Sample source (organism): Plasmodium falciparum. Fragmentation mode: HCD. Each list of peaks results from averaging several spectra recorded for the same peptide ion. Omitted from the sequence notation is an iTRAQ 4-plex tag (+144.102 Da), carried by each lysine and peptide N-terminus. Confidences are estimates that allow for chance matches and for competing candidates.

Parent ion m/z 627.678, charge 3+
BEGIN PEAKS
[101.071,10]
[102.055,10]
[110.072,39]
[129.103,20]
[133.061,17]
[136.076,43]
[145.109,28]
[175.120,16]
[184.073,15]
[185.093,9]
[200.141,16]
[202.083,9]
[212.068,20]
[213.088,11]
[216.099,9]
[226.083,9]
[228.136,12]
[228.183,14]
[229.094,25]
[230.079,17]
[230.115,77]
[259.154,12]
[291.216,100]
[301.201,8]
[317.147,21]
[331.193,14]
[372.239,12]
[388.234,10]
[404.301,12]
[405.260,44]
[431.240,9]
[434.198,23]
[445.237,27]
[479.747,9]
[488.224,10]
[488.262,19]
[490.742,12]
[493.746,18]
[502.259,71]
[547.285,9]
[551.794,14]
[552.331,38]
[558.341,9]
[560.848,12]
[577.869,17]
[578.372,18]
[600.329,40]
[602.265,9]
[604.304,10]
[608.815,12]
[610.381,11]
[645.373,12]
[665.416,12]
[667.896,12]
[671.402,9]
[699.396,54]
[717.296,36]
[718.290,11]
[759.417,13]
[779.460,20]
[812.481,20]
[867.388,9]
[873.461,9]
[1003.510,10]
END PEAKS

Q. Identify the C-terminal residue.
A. K (lysine).

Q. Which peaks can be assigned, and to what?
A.
ion	m/z
imm E	102.055
cleaved tag	145.109
y1	291.216
b3²⁺	331.193
y2-NH3	388.234
y2	405.260
b5²⁺	445.237
b6-NH3²⁺	493.746
b6²⁺	502.259
b7²⁺	551.794
y3	552.331
b8²⁺	608.815
y4	665.416
y5	779.460
b6	1003.510

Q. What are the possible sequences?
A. KEDNNNVNIFNK [secure, 99%]